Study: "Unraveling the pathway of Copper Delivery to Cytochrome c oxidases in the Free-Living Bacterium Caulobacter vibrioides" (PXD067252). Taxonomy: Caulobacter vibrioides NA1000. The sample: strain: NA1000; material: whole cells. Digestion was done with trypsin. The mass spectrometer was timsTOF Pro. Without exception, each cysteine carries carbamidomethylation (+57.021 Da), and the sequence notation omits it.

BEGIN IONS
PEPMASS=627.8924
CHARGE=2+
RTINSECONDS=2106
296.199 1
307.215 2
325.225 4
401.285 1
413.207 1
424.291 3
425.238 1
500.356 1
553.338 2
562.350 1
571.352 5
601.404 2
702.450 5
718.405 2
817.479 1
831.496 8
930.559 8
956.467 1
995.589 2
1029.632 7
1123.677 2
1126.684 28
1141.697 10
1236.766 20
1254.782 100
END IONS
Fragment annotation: 401.285 (y3); 500.356 (y4); 601.404 (y5); 702.450 (y6); 831.496 (y7); 930.559 (y8); 1029.632 (y9); 1126.684 (y10); 325.225 (b3); 424.291 (b4); 553.338 (b5); 1123.677 (b10); 562.350 (b10++); 307.215 (b3-H2O); 1254.782 (precursor); 296.199 (int PVV); 425.238 (int PVVE)
Ranked matches:
1. KPVVETTVLRI	50%
2. KPVVETTVLRL	50%
Observed mass: 1253.770 Da